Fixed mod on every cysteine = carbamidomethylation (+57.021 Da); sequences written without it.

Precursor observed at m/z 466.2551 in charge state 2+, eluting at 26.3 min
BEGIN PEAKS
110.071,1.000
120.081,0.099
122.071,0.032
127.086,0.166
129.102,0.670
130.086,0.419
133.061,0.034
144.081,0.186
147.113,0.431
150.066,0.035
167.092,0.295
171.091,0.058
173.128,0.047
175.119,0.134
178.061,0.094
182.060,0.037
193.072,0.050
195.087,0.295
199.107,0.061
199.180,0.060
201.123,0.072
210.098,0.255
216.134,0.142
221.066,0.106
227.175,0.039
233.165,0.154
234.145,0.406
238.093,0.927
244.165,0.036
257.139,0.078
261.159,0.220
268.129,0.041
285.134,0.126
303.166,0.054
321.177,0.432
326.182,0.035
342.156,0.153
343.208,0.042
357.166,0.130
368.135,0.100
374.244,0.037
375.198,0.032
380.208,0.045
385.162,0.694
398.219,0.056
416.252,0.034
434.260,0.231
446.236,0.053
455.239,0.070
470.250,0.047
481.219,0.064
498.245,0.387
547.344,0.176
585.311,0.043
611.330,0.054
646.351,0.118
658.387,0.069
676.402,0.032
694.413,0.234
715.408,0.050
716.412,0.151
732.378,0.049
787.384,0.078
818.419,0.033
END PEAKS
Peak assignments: 147.11 = y1 +K | 234.15 = y2 +S | 321.18 = y3 +S | 434.26 = y4 +L | 547.34 = y5 +L | 694.41 = y6 +F | 238.09 = b2 +(+43.01)-GH | 385.16 = b3 +F | 498.25 = b4 +L | 611.33 = b5 +L | 129.10 = y1-18 | 130.09 = y1-17 | 216.13 = y2-18 | 303.17 = y3-18 | 416.25 = y4-18 | 676.40 = y6-18 | 210.10 = a2 | 357.17 = a3 | 470.25 = a4 | 173.13 = internal-LS-28 | 199.18 = internal-LL-28 | 201.12 = internal-LS | 227.18 = internal-LL | 233.17 = internal-FL-28 | 257.14 = internal-HF-28 | 261.16 = internal-FL | 285.13 = internal-HF | 374.24 = internal-FLL | 398.22 = internal-HFL | 110.07 = immonium H | 120.08 = immonium F
Suggested sequence: (+43.01)-GHFLLSSK, probability 99%
PTMs: carbamylation on the N-terminus
Theoretical neutral mass: 930.4923 Da
Precursor error: +3.6 ppm
Protein match: E3 ubiquitin-protein ligase TRIM21 (TRIM21, P19474)
Species: Homo sapiens

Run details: Species: Homo sapiens. Conditions of this sample: clinical group: histologically normal; time: adult; material: CD4+ T cells; extract: basic reversed-phase peptide fractionation; method: basic reversed-phase fractionation, LTQ Orbitrap Velos; fraction: 22. The peptides come from proteins digested with trypsin. Frag. method: HCD.